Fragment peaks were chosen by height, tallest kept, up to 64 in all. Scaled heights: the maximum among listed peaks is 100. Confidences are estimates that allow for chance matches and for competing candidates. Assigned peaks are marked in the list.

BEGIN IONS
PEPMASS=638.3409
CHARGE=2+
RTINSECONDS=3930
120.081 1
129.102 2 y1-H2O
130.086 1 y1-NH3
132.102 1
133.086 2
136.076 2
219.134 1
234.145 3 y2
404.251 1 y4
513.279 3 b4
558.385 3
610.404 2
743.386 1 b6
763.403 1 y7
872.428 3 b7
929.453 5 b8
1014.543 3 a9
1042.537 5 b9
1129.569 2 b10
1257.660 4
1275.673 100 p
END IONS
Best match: RIQDVMEGLSK
Confidence in the match: firm
Competing matches: n/a
Formula: C53H94N16O18S; Error: +1.5 ppm; Share of listed intensity explained: 89%; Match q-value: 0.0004; Protein match: Pleckstrin homology domain-containing family A member 5 (PLEKHA5, Q9HAU0); Position in protein: 764-774; Neutral mass: 1274.667 Da; Stretches of unproven order: R1-D4, V5-M6

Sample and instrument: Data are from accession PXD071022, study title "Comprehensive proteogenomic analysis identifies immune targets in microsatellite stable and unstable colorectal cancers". Sample source (organism): Homo sapiens. Conditions of this sample: material: primary tumor tissue (colon); clinical group: colorectal adenocarcinoma; extract: HLA class I peptides (W6/32 immunoprecipitation). No protease digestion was performed before the peptides were measured. Data were collected on Orbitrap Ascend.